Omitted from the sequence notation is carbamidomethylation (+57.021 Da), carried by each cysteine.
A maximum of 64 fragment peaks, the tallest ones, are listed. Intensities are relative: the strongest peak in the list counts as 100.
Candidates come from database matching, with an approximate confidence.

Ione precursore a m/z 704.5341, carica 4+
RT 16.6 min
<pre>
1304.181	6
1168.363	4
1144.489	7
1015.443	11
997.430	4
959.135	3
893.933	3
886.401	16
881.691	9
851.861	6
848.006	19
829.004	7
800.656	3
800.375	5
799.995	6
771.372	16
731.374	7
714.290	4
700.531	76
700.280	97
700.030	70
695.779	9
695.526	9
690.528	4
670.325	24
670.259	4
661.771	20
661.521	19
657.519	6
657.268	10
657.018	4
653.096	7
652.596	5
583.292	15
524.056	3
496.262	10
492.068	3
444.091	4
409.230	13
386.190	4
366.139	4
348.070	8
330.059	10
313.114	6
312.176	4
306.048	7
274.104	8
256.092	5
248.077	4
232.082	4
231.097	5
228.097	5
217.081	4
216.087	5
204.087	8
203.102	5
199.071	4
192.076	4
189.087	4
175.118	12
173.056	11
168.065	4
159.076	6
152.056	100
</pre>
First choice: GDTGSQEGDHEPSGSETEEDTSSSPHR (99%)
Modified residues: none; Calculated mass: 2814.1085 Da; Share of listed intensity explained: 67%; Bond coverage: 16 of 26; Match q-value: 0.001; Neutral mass: 2814.107 Da; Termini: one end was not made by the enzyme; Residues the ladder does not order: G1-D2, Q6-E7, G8-E11, P12-T17
Peak identities: internal-TG 159.076; b2 173.056; y1 175.118; internal-TS 189.087; internal-DT-H2O 199.071; internal-ET-CO 203.102; internal-DT 217.081; internal-ET 231.097; b3-H2O 256.092; b3 274.104; y2 312.176; b4-H2O 313.114; y7 2+ 386.190; y3 409.230; y4 496.262; y5 583.292; y25 4+ 661.521; y25 4+ isotope 661.771; y6 670.325; p-H2O 4+ 700.030; p-NH3 4+ 700.280; p-NH3 4+ isotope 700.531; y20 3+ 714.290; y7 771.372; y22 3+ 799.995; y23 3+ 829.004; y24 3+ 848.006; y16 2+ 851.861; y25 3+ 881.691; y8 886.401; y9-H2O 997.430; y9 1015.443; y10 1144.489

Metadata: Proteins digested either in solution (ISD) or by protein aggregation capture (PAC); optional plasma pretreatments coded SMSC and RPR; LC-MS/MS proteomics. Cleaved with trypsin. Note that fragmentation was by HCD.